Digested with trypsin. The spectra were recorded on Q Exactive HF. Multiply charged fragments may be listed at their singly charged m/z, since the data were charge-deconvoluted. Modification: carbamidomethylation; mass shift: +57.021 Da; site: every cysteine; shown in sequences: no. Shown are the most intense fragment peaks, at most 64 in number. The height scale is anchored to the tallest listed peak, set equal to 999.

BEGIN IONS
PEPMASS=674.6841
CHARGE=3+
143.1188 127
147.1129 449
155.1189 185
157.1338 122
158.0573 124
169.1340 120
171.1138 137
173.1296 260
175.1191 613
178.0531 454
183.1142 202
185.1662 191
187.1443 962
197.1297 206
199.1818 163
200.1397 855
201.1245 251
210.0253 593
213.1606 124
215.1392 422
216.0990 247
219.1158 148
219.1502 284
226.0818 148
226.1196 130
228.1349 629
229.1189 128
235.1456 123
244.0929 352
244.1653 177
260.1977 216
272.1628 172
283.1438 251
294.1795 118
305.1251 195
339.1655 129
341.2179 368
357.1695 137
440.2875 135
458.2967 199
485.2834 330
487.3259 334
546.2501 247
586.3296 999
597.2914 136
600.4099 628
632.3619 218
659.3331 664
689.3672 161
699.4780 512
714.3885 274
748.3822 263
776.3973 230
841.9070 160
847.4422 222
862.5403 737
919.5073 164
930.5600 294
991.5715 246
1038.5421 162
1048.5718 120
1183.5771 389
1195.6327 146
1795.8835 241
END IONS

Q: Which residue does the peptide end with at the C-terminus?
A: It is lysine (K).

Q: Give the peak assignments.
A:
* 147.1129 = y1 +K
* 260.1977 = y2 +L
* 187.1443 = y3++ +L
* 487.3259 = y4 +N
* 244.1653 = y4++
* 600.4099 = y5 +I
* 699.4780 = y6 +V
* 862.5403 = y7 +Y
* 991.5715 = y8 +E
* 546.2501 = b5
* 659.3331 = b6 +I
* 341.2179 = internal INL
* 440.2875 = internal VINL

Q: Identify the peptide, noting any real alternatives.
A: SSKENIENEEYVINLLK, 99%

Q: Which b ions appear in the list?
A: b5 and b6.

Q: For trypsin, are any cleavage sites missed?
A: Cleavage was missed after K3, for a total of 1.